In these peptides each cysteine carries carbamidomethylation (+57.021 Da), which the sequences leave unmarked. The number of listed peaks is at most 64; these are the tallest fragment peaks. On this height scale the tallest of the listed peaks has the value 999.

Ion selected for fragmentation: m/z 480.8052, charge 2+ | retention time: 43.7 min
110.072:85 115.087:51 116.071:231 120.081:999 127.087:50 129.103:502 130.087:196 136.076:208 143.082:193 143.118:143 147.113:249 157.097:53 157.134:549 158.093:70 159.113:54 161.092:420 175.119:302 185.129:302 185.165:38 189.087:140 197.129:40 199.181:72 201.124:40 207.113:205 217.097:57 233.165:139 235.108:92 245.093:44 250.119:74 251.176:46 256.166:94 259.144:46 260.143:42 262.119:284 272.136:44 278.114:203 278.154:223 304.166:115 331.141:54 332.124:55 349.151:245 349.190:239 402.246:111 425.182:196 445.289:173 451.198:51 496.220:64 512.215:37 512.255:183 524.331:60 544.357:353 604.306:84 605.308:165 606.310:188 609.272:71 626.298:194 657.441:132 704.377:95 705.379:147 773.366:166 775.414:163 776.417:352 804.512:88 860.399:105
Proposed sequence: GVFIVAAKR, 0.99
Modified residues: none
Elemental formula: C45H77N13O10
Error: +4.4 ppm
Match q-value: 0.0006
Source protein: 3-ketoacyl-CoA thiolase, mitochondrial (Acaa2, Q8BWT1)
Taxon: Mus musculus
Order not shown by the fragments: G1-V2, A6-K8
Fragment matches:
| m/z | ion |
|---|---|
| 120.081 | imm(F) |
| 129.103 | a2 |
| 544.357 | y5 |
| 175.119 | y1 |
| 445.289 | y4 |
| 657.441 | y6 |
| 304.166 | b3 |
| 804.512 | y7 |
| 158.093 | y1-NH3 |
| 157.097 | b2 |
Probable second peptide in the scan: TSFNYAMK (2+, m/z 481.23): y1 147.113, b2 189.087, y2 278.154, y3 349.190, y4 512.255, y5 626.298, y6 773.366, y7 860.399

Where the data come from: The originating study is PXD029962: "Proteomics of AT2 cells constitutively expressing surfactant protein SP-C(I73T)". This one is from Mus musculus. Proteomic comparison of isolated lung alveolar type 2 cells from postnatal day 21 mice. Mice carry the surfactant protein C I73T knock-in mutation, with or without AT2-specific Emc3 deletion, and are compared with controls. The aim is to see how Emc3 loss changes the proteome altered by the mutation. Sample details: strain: C57BL/6J; material: isolated lung alveolar type 2 cells; genotype: wild type (WT/CreERT). Peptides were produced with trypsin as the protease. Instrument = Q Exactive HF; fragmentation = HCD.